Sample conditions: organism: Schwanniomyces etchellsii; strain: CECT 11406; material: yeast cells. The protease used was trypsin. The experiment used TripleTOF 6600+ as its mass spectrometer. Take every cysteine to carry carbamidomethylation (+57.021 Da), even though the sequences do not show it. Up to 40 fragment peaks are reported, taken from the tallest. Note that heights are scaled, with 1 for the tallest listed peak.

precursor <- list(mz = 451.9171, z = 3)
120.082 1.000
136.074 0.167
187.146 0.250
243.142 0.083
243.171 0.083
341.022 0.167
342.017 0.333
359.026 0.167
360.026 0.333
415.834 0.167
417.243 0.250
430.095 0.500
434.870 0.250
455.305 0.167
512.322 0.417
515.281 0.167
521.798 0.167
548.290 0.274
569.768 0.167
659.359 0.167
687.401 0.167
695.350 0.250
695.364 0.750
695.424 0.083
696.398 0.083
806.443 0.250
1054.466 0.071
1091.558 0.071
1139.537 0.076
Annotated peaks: y4 (417.243) | y5 +M (548.290) | y6 +F (695.350) | b5 (455.305) | b6 +G (512.322) | b8 +FF (806.443) | immonium F (120.082)
Proposed sequence: KALAAGFFMQAAK
Est. probability: 0.90
Mods: none; Calculated mass: 1352.7275 Da; Precursor error: +1.5 ppm; Intensity explained: 37%; Bonds covered: 5 of 12; Observed mass: 1352.729 Da; Order not fixed by the main ion series: K1-A5, Q10-K13